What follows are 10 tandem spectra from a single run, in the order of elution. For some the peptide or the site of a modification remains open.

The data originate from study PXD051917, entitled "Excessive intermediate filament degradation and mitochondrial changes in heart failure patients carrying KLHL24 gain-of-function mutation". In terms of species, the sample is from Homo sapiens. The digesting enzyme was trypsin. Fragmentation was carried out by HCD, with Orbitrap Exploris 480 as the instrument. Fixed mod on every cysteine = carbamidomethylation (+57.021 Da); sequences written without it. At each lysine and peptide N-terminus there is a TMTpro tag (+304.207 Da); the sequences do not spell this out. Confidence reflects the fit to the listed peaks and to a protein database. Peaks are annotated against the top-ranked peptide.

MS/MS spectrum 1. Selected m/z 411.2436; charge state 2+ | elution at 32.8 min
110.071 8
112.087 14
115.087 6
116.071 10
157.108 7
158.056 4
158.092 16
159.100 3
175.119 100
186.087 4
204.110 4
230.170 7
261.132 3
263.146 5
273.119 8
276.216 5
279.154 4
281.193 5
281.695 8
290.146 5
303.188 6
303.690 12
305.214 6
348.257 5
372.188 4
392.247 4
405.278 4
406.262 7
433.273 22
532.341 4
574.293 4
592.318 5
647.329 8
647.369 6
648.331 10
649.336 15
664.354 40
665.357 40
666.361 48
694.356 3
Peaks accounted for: none made
Putative IDs: unassigned

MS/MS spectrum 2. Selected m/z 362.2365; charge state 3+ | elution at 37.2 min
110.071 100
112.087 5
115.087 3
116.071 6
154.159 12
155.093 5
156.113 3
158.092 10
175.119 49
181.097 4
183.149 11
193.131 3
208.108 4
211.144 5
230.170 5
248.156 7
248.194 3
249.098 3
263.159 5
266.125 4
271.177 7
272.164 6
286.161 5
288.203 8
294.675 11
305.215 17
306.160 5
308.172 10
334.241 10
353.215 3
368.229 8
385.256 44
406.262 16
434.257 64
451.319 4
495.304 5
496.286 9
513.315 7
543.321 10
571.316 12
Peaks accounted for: none made
Putative IDs: not identified

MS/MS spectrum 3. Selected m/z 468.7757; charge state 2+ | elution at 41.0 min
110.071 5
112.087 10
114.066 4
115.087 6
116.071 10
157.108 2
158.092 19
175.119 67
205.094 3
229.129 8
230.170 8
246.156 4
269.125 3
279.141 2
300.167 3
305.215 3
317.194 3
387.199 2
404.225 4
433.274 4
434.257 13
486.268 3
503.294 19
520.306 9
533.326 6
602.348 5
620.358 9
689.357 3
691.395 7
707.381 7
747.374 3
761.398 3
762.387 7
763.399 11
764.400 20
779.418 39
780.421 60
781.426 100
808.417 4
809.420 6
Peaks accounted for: none made
Putative IDs: not identified

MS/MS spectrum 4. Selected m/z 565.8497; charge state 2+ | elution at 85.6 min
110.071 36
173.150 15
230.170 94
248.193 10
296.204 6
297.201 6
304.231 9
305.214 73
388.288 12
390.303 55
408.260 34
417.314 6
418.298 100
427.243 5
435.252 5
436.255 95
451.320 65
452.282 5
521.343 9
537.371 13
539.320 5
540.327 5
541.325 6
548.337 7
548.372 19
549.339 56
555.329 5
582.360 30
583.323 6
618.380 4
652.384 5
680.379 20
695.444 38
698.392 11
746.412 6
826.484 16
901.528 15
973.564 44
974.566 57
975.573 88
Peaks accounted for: none made
Putative IDs: no reliable match

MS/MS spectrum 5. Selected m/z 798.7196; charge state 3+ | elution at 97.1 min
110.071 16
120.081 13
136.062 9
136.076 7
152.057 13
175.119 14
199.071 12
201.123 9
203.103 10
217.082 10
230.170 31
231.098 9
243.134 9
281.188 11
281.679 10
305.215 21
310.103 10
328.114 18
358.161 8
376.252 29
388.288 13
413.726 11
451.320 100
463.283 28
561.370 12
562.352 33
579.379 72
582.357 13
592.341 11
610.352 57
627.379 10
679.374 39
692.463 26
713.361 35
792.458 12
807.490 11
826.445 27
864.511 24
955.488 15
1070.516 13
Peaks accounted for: none made
Putative IDs: unidentified

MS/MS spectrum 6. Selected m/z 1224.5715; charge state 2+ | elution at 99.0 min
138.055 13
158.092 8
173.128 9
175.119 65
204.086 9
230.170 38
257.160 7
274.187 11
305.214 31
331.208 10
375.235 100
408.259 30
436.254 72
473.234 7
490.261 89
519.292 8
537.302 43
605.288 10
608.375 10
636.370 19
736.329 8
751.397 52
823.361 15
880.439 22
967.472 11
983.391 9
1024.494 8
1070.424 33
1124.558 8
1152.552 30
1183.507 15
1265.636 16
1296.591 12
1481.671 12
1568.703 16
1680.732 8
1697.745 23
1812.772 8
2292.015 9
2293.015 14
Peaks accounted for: y1 +R 175.119, y2 +V 274.187, y3 +T 375.235, y4 +D 490.261, y5 +D 605.288, y6 +M 736.329, y7 +S 823.361, y8 +C 983.391, y9 +S 1070.424, y10 +I 1183.507, y11 +L 1296.591, y13 +GQ 1481.671, y14 +S 1568.703, y15 +E 1697.745, y16 +D 1812.772, b1 +M 436.254, b2 +T 537.302, b3 +V 636.370, b4 +D 751.397, b5 +E 880.439, b6 +S 967.472, b7 +G 1024.494, b8 +Q 1152.552, b9 +L 1265.636, y1-NH3 158.092, y2-NH3 257.160, y4-NH3 473.234, y15-NH3 1680.732, b2-H2O 519.292, a1 408.259, a3 608.375, a8 1124.558, tag ion 305.214
Putative IDs: {"MTVDESGQLISCSMDDTVR": "99%"}
Precursor mass error: -0.8 ppm; Source protein: WD repeat-containing protein 1 (WDR1, O75083)

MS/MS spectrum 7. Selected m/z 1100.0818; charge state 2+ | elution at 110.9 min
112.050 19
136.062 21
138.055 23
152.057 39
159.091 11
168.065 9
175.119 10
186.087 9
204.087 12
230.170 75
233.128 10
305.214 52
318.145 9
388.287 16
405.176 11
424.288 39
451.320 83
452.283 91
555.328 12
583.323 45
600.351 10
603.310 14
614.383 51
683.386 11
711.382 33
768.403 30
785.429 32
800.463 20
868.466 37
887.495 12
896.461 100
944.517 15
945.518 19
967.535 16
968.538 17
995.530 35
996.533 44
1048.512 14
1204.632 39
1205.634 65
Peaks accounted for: y1 +K 451.320, y2 +Y 614.383, y3 +W 800.463, y4 +S 887.495, y5 +G 944.517, y7 +PY 1204.632, b1 +F 452.283, b2 +M 583.323, b3 +Q 711.382, b4 +G 768.403, b5 +Q 896.461, b6 +V 995.530, a1 424.288, a2 555.328, a3 683.386, a5 868.466, a6 967.535, int. QG 186.087, int. PYG 318.145, int. PYGS 405.176, imm W 159.091, tag ion 305.214, a6 isotope 968.538, b6 isotope 996.533
Putative IDs: {"FMQGQVPYGSWYK": "99%"}
Precursor mass error: +0.5 ppm; Source protein: Sulfotransferase 1E1 (SULT1E1, P49888)

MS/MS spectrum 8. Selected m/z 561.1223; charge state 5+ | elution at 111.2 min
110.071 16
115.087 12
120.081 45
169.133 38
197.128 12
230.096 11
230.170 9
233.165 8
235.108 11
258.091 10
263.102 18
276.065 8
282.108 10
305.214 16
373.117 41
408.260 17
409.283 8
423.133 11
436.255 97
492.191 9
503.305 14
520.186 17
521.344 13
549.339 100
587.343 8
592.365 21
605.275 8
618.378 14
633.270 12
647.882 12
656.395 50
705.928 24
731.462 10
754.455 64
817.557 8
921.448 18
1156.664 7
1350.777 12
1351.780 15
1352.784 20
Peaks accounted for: y4 817.557, y4^2+ 409.283, y7^2+ +TQH 592.365, y8^2+ +Q 656.395, y9^2+ +V 705.928, y10^2+ +P 754.455, y10^3+ 503.305, b1 +M 436.255, b2 +I 549.339, b5 +PCD 921.448, y8-NH3^2+ 647.882, a1 408.260, a2 521.344, int. PV-CO 169.133, int. PV 197.128, int. PC-CO 230.096, int. DF-CO 235.108, int. PC 258.091, int. DF 263.102, int. CD 276.065, int. PCD 373.117, int. CDF 423.133, int. PCDF 520.186, int. PCDFL 633.270, imm H 110.071, imm F 120.081, tag ion 305.214
Putative IDs: {"MIPCDFLIPVQTQHPIRK": "90%"}
Precursor mass error: +0.4 ppm; Source protein: Glucose-6-phosphate isomerase (GPI, P06744)

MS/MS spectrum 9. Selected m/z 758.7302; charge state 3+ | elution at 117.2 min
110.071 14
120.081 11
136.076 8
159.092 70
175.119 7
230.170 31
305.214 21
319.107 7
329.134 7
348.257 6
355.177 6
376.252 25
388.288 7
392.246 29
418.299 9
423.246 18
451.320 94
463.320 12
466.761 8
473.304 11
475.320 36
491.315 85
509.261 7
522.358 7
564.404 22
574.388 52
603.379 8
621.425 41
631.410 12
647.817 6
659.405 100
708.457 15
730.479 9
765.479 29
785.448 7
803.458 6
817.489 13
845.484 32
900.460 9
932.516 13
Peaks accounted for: none made
Putative IDs: no reliable match

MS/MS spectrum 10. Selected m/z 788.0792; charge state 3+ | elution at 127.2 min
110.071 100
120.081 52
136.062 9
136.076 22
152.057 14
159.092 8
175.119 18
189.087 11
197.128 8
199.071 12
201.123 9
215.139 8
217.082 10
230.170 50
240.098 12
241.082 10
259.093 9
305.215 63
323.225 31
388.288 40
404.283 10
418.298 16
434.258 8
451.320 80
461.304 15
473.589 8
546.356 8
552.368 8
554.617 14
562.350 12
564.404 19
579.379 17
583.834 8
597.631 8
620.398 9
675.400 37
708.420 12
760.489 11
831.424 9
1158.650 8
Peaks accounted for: none made
Putative IDs: no peptide assigned